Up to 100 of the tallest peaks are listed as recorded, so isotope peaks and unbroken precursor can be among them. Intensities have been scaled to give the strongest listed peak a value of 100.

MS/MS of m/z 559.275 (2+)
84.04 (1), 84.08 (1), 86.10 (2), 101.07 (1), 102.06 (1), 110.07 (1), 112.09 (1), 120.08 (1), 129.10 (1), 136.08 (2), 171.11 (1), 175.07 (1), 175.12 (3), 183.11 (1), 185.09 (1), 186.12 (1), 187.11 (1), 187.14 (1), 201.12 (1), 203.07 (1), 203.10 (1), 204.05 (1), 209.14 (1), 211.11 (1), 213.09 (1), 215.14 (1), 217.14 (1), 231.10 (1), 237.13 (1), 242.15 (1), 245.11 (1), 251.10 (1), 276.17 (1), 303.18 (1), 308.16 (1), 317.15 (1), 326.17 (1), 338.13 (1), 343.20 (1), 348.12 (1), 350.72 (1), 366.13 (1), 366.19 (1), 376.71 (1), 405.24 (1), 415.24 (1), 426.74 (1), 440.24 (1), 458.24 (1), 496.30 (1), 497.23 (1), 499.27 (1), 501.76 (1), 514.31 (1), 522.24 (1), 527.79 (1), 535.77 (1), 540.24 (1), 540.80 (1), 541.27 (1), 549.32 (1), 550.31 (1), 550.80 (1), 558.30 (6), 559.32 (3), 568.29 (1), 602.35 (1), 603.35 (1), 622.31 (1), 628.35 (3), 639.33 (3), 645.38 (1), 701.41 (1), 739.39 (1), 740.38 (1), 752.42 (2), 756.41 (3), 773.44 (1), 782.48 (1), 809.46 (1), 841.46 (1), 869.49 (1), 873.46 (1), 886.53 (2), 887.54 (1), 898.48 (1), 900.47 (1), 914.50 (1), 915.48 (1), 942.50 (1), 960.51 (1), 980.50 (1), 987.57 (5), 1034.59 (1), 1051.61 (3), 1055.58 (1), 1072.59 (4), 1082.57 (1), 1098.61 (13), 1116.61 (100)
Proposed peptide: DSYLAQHQR (0.90)
Chemical formula: C47H72N16O16
Theoretical neutral mass: 1116.5312 Da
Backbone bonds with an ion: 8 of 8
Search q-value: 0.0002
Neutral mass: 1116.535 Da
Assigned peaks: 84.04 -> Q-NH3 immonium; 86.10 -> L/I immonium; 101.07 -> Q immonium; 110.07 -> H immonium; 112.09 -> R-NH3 immonium; 136.08 -> Y immonium; 175.07 -> a(2); 175.12 -> y(1); 203.07 -> b(2); 303.18 -> y(2); 338.13 -> a(3); 348.12 -> b(3)-H2O; 366.13 -> b(3); 376.71 -> y(6)++; 440.24 -> y(3); 458.24 -> y(7)++; 501.76 -> y(8)++; 568.29 -> y(4); 622.31 -> y(5)-NH3; 639.33 -> y(5); 752.42 -> y(6); 915.48 -> y(7)

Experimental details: Species of origin: Homo sapiens. Sample conditions: extract: MHC class I immunoprecipitated peptides. Proteolytic digestion was not part of the sample preparation. Acquisition was done on orbitrap.